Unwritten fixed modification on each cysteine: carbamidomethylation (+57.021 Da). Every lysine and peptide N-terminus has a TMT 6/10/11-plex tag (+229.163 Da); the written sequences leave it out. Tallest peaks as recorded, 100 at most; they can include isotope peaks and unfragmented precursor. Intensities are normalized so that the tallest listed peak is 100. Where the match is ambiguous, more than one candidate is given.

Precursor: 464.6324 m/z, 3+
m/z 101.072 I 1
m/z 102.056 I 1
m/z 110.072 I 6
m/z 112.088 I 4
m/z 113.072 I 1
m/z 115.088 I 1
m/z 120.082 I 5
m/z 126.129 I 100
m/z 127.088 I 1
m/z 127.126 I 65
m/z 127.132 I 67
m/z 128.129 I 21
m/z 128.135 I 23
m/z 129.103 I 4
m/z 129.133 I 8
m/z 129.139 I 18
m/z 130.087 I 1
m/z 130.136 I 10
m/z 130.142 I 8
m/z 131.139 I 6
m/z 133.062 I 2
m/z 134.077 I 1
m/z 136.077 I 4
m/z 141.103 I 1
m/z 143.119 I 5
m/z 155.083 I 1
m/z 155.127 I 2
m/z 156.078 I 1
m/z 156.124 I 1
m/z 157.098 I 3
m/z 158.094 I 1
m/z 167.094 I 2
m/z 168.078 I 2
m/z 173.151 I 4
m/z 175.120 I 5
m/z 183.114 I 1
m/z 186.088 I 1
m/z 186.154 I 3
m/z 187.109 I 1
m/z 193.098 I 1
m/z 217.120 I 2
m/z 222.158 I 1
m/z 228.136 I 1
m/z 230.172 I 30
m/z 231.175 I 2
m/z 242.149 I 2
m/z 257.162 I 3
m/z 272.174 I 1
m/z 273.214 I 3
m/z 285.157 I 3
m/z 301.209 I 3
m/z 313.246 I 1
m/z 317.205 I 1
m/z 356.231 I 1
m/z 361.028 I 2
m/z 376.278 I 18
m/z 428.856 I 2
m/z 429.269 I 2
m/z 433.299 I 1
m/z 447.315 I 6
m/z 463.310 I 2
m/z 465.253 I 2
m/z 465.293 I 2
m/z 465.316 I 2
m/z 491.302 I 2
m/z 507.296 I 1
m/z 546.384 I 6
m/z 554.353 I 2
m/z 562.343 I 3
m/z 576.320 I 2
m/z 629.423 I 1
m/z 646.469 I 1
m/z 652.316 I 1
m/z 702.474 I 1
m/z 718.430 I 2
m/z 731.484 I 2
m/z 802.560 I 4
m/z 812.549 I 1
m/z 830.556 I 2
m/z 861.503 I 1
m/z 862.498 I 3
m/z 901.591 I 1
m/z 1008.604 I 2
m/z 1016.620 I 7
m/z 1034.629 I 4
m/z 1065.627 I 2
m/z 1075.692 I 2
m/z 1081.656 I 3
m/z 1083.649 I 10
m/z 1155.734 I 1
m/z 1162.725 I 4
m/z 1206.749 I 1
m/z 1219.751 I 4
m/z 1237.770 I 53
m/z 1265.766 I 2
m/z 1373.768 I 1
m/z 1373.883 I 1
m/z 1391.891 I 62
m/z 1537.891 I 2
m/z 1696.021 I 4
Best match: SKGVADK
Chance of being right: 90%
Modified residues: only the fixed ones; Precursor error: +0.1 ppm; Cleavages seen: 6 of 6; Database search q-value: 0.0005; Order not shown by the fragments: none
Assignments:
y1: 376.278
y2: 491.302
y3: 562.343
y5: 718.430
y6: 1075.692
b1: 317.205
b3: 731.484
b4: 830.556
b5: 901.591
b6: 1016.620
b4-18: 812.549
a2: 646.469
a4: 802.560
precursor: 1391.891
tag ion: 230.172
tag reporter: 126.129
tag reporter: 127.126
tag reporter: 127.132
tag reporter: 128.129
tag reporter: 128.135
tag reporter: 129.133
tag reporter: 129.139
tag reporter: 130.136
tag reporter: 130.142
tag reporter: 131.139
tag ion 13C: 231.175

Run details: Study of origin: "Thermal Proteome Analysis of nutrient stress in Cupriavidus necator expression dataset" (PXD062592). Source organism: Cupriavidus necator H16. Conditions of this sample: strain: H16; material: cells. The peptides come from proteins digested with trypsin. The mass spectrometer used for acquisition was Q Exactive. Processing: isotope clusters collapsed and converted to charge 1; other peaks left as measured.